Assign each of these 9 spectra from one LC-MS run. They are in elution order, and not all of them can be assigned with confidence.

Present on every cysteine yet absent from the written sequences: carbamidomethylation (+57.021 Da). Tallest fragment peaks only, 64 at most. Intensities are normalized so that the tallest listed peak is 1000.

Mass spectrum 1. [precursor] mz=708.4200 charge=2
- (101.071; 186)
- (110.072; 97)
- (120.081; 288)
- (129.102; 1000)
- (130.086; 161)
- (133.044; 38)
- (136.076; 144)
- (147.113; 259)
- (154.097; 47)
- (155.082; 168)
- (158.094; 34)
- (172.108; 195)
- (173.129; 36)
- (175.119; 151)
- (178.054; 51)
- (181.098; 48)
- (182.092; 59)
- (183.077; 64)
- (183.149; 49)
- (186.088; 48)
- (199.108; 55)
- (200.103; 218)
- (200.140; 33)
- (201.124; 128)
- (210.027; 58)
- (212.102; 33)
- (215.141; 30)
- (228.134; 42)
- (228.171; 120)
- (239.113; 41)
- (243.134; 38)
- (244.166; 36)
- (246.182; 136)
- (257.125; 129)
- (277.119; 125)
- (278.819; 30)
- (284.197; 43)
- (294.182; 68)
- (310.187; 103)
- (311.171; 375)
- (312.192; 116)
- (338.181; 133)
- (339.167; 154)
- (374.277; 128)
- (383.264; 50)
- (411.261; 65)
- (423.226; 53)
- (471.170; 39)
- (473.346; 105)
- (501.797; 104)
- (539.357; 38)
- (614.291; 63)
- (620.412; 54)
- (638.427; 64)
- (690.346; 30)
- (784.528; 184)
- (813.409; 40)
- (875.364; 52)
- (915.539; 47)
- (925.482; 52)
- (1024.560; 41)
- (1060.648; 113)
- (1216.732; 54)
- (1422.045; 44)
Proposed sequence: QAGVFEPTIVKVK, secure
Matched intensity: 66%
Peaks accounted for:
ion	m/z
y1-H2O	129.10
Imm-F	120.08
y1	147.11
b2	200.10
a2	172.11
a1	101.07
y7	784.53
y1-NH3	130.09
b4-NH3	339.17
y2	246.18
b4-H2O	338.18
b3	257.13
y3	374.28
int. FE	277.12
y2-H2O	228.17
int. PTI	312.19
y9	1060.65
y4	473.35
int. PTI-H2O	294.18
int. PTIV	411.26
b2-NH3	183.08
int. PTIVKV	638.43
b6-H2O	614.29
b2-H2O	182.09
int. PT	199.11
y11	1216.73
b9-H2O	925.48
int. PT-H2O	181.10
int. AGV	228.13
b3-H2O	239.11
int. PTIVK	539.36
int. TI	215.14

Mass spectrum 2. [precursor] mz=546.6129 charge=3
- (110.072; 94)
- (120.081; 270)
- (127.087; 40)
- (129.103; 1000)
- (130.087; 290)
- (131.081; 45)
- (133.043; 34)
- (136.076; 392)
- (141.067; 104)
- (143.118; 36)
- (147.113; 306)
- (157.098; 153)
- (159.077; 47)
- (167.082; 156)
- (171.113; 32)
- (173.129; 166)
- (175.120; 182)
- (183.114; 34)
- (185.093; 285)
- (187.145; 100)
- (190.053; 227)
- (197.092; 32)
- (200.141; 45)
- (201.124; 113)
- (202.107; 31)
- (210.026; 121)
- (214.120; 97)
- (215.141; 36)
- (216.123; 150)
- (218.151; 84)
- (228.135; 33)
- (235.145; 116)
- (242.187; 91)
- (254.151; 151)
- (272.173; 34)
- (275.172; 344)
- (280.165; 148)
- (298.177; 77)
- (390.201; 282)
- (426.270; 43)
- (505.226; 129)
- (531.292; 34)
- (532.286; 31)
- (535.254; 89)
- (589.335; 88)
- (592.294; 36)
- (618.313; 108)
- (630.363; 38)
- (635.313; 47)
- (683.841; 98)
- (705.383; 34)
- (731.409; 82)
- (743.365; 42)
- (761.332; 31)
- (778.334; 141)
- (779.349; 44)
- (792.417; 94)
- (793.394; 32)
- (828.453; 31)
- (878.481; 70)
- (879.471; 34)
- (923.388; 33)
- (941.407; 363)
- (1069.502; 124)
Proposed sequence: ASIPSIKYCLDN(+0.98)GAK, secure
Matched intensity: 69%
Peaks accounted for:
ion	m/z
y1-H2O	129.10
Imm-Y	136.08
y8	941.41
y3	275.17
y1	147.11
y1-NH3	130.09
int. PS	185.09
y4	390.20
int. PS-H2O	167.08
int. PS-CO	157.10
b3-H2O	254.15
int. SIP-H2O	280.17
y7	778.33
y5	505.23
y9	1069.50
y2-NH3	201.12
y6	618.31
b2-H2O	141.07
y12++	683.84
int. IK	242.19
y9++	535.25
int. PSIKY	589.34
y2	218.15
int. SIP	298.18
y11++	635.31
b2	159.08
a2	131.08
y2-H2O	200.14
int. PSIK	426.27
Imm-C(cam)	133.04
y8-H2O	923.39

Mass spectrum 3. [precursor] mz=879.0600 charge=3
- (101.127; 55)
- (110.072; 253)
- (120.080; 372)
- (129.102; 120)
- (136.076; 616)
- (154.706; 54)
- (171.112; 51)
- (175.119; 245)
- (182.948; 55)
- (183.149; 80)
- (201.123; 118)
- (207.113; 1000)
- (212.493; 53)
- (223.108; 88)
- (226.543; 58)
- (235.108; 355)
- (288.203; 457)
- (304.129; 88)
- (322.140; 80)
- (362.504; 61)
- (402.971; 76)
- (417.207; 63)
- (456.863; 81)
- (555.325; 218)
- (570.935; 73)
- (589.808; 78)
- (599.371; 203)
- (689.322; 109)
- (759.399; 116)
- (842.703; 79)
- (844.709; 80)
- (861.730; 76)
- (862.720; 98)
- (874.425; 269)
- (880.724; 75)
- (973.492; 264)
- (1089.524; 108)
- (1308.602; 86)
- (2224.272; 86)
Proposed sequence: SFSYIEFHCGVDGYVDNIEDLR, probable
Matched intensity: 65%
Peaks accounted for:
ion	m/z
a2	207.11
Imm-Y	136.08
y2	288.20
Imm-F	120.08
b2	235.11
y7	874.43
y8	973.49
Imm-H	110.07
y1	175.12
y6	759.40
b3-H2O	304.13
y11	1308.60
b3	322.14

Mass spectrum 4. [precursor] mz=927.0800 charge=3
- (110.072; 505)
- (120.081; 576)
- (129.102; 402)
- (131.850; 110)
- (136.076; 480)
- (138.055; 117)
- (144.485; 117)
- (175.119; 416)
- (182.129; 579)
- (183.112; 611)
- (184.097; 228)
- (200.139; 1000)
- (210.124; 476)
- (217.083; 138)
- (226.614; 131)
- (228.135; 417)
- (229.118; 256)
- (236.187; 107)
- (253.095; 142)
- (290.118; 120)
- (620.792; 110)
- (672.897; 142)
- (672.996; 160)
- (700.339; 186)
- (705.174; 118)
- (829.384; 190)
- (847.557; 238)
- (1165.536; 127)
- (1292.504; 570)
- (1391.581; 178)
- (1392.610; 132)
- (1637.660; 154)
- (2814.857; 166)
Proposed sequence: QVVETMGLFHDMVSESCESYFQR, probable
Matched intensity: 63%
Peaks accounted for:
ion	m/z
a2	200.14
Imm-F	120.08
y10	1292.50
Imm-H	110.07
Imm-Y	136.08
b2-H2O	210.12
b2	228.14
y1	175.12
int. VE	229.12
y6	829.38
y5	700.34
y11	1391.58
y13	1637.66
int. HD	253.10
int. SE	217.08
int. TMG	290.12
b11-NH3++	620.79

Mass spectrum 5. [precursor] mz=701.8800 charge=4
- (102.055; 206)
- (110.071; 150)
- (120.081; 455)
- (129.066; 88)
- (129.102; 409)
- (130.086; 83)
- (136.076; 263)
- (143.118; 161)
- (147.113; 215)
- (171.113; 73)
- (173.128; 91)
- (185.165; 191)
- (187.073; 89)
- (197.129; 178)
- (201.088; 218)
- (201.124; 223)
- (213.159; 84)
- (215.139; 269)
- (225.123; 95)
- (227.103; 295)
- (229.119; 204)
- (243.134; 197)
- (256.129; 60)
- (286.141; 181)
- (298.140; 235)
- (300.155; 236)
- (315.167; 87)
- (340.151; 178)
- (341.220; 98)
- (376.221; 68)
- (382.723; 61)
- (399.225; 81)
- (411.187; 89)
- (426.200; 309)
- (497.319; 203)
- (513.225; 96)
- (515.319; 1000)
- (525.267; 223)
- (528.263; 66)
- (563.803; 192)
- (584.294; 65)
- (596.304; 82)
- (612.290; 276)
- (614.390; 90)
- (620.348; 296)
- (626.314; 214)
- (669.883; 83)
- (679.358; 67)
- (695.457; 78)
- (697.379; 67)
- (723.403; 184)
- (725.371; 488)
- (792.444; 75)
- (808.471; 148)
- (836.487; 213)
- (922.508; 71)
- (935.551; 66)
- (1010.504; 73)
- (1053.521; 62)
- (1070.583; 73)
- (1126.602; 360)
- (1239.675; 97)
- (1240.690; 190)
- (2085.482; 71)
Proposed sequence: ISPEAQVAELELDAVIGFNGHVPTGLK, probable
Matched intensity: 58%
Peaks accounted for:
ion	m/z
y5	515.32
b7	725.37
Imm-F	120.08
y1-H2O	129.10
y11	1126.60
int. PEAQ	426.20
y12++	620.35
int. VAE	300.16
int. PEA	298.14
int. PEAQV	525.27
b2	201.12
y1	147.11
b6	626.31
Imm-E	102.06
y11++	563.80
int. DAV	286.14
Imm-H	110.07
y8	808.47
int. AVIG	341.22
y12	1239.68
a2	173.13
y6	614.39
y13++	669.88
y1-NH3	130.09
int. PEAQVA	596.30
int. LDAV	399.23
y9	922.51
y7++	376.22
precursor-H2O++++	697.38
int. PTG	256.13

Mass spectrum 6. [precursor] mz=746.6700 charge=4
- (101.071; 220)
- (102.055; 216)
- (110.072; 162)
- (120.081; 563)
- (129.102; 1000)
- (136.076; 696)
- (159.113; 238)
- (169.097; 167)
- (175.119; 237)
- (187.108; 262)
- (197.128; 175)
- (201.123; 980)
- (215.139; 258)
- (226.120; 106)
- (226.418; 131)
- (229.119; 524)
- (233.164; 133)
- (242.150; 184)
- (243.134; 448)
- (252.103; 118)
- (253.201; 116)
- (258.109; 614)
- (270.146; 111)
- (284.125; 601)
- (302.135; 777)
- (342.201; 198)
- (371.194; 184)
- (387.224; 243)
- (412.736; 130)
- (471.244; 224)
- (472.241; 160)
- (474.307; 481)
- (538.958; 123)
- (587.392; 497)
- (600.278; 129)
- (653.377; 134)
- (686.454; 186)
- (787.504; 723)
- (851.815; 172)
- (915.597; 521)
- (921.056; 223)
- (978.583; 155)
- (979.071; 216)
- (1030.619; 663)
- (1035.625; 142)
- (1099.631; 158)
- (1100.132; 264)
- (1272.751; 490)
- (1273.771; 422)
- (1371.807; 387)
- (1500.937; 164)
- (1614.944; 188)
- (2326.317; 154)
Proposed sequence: VSDIQELELDLIDKVEIDKTVLVTVR with an M+1 precursor, probable
Matched intensity: 68%
Peaks accounted for:
ion	m/z
int. TV	201.12
b3	302.14
y7	787.50
y9	1030.62
int. QE	258.11
b3-H2O	284.13
int. DI	229.12
y8	915.60
y5	587.39
y11	1272.75
y4	474.31
int. EL	243.13
y12	1371.81
y19++ 13C	1100.13
b2	187.11
int. EL-CO	215.14
a2	159.11
y1	175.12
int. LELD	471.24
y16++	921.06
Imm-Q	101.07
Imm-E	102.06
int. LDL	342.20
y14	1614.94
y6	686.45
int. IQE	371.19
int. IQ	242.15
b2-H2O	169.10
int. DKVE	472.24
y19++	1099.63
y17++	978.58

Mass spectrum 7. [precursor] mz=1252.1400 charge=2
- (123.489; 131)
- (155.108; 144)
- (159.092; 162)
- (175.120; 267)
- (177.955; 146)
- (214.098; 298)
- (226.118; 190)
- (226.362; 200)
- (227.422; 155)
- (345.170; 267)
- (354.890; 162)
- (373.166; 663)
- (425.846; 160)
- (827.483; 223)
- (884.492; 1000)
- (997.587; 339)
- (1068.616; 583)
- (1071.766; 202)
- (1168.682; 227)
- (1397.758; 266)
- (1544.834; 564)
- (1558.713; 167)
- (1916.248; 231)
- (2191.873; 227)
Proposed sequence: WWVADSNVFTEVAIGPSVLNAAR with an M+1 precursor, favoured; alternatively WWVADSN(+0.98)VFTEVAIGPSVLNAAR, outside chance
Peaks accounted for (first sequence):
ion	m/z
y9	884.49
b2	373.17
y11	1068.62
y15	1544.83
y10	997.59
y1	175.12
a2	345.17
y14	1397.76
y8	827.48
Imm-W	159.09

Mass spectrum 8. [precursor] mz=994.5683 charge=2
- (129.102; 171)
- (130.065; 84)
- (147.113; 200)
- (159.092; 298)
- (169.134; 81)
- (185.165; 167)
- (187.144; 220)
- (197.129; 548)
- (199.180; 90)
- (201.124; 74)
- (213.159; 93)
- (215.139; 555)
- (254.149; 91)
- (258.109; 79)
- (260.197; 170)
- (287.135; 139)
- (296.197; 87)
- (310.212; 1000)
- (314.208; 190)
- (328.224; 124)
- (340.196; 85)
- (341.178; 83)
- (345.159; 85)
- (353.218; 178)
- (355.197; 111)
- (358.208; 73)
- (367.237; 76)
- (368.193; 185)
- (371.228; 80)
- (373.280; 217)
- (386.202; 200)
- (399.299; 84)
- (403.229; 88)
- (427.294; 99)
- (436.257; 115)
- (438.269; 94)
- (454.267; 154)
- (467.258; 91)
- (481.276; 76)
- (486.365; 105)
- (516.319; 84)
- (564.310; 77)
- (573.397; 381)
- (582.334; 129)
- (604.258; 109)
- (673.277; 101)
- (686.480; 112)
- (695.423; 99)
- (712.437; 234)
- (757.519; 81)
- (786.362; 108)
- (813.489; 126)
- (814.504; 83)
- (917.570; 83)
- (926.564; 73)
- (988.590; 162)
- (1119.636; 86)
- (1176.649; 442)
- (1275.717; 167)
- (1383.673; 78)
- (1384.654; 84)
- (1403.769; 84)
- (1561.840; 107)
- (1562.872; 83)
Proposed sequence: ITIVGTGAVGMACAISILLK, secure
Matched intensity: 61%
Peaks accounted for:
ion	m/z
b3-H2O	310.21
b2	215.14
b2-H2O	197.13
y11	1176.65
y5	573.40
a2	187.14
y3	373.28
y1	147.11
int. TIV	314.21
y1-H2O	129.10
y2	260.20
y12	1275.72
int. IV-CO	185.17
y9	988.59
int. GTGA	287.14
b3	328.22
y6	686.48
y16	1561.84
y4	486.37
b4	427.29
int. IV	213.16
int. TIV-H2O	296.20
y10	1119.64
int. CAI	345.16
y14	1403.77
a4	399.30
y7	757.52
int. TIVG	371.23
int. IS	201.12

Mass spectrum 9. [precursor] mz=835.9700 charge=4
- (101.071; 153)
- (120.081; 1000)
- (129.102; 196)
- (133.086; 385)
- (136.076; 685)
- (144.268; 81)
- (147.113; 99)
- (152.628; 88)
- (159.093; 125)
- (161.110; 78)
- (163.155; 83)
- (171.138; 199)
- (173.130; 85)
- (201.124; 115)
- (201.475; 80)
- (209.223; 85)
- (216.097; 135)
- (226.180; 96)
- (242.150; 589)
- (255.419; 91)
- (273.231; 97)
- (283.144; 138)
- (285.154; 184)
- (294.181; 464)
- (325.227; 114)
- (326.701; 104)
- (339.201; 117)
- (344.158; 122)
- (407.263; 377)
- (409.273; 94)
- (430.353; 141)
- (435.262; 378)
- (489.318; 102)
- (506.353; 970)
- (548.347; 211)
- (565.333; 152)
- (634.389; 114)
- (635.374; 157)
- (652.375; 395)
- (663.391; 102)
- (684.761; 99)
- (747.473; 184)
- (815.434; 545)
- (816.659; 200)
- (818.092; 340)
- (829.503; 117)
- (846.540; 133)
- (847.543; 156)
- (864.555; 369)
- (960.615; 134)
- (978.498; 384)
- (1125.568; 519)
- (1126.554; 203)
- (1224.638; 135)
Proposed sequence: QPIIISIVLQLSQQLSGINAVFYYSTGIFK, probable
Matched intensity: 66%
Peaks accounted for:
ion	m/z
Imm-F	120.08
Imm-Y	136.08
int. LQ	242.15
y7	815.43
y9	1125.57
y2	294.18
y6	652.38
y8	978.50
b4-NH3	435.26
y3	407.26
b8	864.56
b5-NH3	548.35
y1-H2O	129.10
int. GIN	285.15
b7-H2O	747.47
b6-NH3	635.37
b8-NH3	847.54
a1	101.07
y5	565.33
y10	1224.64
int. SQ	216.10
b9-NH3	960.62
b8-H2O	846.54
int. SQQ	344.16
b3	339.20
int. IS	201.12
b6-H2O	634.39
y1	147.11
int. IS-CO	173.13

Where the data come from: Sample from Homo sapiens. Experimental condition: material: ejaculated spermatozoa. The digestion used trypsin. Precursors were fragmented using HCD.